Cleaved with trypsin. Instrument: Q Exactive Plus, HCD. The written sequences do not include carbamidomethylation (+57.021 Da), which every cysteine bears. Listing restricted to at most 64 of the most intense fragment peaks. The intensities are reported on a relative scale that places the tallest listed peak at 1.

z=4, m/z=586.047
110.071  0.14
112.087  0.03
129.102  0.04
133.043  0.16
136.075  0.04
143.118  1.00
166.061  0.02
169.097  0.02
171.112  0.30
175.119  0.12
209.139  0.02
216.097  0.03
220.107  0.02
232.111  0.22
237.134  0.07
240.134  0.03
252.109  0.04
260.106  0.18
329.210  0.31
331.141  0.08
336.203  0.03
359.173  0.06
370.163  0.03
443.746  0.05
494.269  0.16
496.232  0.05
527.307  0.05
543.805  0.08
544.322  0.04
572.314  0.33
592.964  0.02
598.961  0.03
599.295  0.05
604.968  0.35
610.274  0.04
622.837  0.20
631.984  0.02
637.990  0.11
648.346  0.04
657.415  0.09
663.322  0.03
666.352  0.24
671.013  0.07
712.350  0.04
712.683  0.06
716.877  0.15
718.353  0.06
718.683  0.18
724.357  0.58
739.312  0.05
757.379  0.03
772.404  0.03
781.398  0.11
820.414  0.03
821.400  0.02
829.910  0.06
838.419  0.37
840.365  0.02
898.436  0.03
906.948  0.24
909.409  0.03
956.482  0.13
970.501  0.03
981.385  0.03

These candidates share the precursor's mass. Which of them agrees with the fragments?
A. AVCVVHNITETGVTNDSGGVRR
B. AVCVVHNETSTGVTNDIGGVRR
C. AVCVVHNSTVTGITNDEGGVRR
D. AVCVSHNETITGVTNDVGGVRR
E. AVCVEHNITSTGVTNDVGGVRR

Answer: B, AVCVVHNETSTGVTNDIGGVRR.

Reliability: 99%
Annotated peaks: 110.07 = H immonium, 112.09 = R-NH3 immonium, 133.04 = C(cam) immonium, 143.12 = a2, 171.11 = b2, 175.12 = y1, 209.14 = int(VH-CO), 216.10 = int(TN), 232.11 = int(VC-CO), 237.13 = int(VH), 252.11 = int(HN), 260.11 = int(VC), 329.21 = y6^2, 331.14 = b3, 336.20 = int(VVH), 359.17 = int(VCV), 443.75 = y8^2, 494.27 = y9^2, 496.23 = int(CVVH), 527.31 = y5-NH3, 543.81 = y10^2, 572.31 = y11^2, 604.97 = y17^3, 622.84 = y12^2, 637.99 = y18^3, 657.42 = y6, 671.01 = y19^3, 716.88 = y14^2, 724.36 = y20^3, 757.38 = y21^3, 781.40 = y15^2, 829.91 = y16-NH3^2, 838.42 = y16^2, 898.44 = y17-NH3^2, 906.95 = y17^2, 956.48 = y18^2, 970.50 = y9-NH3